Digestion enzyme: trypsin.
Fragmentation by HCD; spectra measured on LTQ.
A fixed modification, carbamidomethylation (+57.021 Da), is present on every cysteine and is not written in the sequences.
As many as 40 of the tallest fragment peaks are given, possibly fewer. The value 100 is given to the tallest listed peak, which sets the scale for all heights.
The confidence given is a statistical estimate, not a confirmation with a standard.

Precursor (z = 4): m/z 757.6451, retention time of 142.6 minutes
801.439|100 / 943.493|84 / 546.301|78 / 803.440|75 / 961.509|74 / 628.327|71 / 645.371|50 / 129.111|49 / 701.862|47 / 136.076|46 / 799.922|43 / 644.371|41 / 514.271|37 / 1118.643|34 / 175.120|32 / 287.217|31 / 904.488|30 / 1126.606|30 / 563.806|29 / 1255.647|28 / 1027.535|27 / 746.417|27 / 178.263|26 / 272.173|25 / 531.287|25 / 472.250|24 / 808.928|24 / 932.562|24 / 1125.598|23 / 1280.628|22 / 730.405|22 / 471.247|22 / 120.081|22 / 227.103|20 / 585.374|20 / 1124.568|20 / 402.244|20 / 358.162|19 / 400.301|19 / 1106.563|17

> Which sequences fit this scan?
ALHHTGLAPEVEFITLSSYGTGTVSQGVR
How sure: firm
Alternatives: none

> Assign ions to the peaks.
120.081,immonium F
136.076,immonium Y
175.120,y1
227.103,internal-PE
358.162,internal-EVE
472.250,y10-H2O++
514.271,b10++
546.301,y5
563.806,b11++
628.327,b12++
645.371,y6
701.862,b13++
730.405,b7
746.417,y7
799.922,b15-H2O++
801.439,b8
803.440,y8
808.928,b15++
904.488,y9
943.493,y10-H2O
961.509,y10
1027.535,b10
1106.563,y11-H2O
1124.568,y11
1126.606,b11
1255.647,b12
1280.628,y13-H2O

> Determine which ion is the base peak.
The identity of the m/z 801.439 peak is b8: the first 8 residues (ALHHTGLA), charge 1+.